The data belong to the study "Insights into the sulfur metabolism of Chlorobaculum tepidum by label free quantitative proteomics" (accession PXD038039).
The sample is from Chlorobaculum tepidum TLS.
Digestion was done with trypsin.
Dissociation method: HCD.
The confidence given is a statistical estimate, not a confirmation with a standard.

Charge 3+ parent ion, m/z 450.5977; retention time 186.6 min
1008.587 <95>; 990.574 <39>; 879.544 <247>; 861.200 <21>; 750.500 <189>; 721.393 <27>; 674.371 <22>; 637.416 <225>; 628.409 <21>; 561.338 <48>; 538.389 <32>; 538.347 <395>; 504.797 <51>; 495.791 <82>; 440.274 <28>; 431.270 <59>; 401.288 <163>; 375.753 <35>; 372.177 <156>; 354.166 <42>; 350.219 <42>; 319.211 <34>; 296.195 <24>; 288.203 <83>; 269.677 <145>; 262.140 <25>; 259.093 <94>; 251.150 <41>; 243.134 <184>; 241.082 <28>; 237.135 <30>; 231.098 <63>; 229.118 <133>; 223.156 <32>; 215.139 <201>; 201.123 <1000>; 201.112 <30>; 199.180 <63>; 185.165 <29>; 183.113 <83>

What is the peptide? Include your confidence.
DLLEELVHIIR
Probability: 0.99

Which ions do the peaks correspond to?
201.123 a2 | 215.139 internal LE-CO | 223.156 internal HI-CO | 229.118 b2 | 231.098 internal EE-CO | 237.135 internal VH | 241.082 internal EE-H2O | 243.134 internal LE | 251.150 internal HI | 259.093 internal EE | 269.677 y4++ | 288.203 y2 | 319.211 y5++ | 350.219 internal LVH | 354.166 internal LEE-H2O | 372.177 internal LEE | 375.753 y6++ | 401.288 y3 | 431.270 y7-H2O++ | 440.274 y7++ | 495.791 y8-H2O++ | 504.797 y8++ | 538.347 y4 | 561.338 y9++ | 637.416 y5 | 750.500 y6 | 879.544 y7 | 990.574 y8-H2O | 1008.587 y8

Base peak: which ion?
Peak at m/z 201.123, assigned a2: the first 2 residues (DL), charge 1+, minus CO.

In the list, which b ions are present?
b2.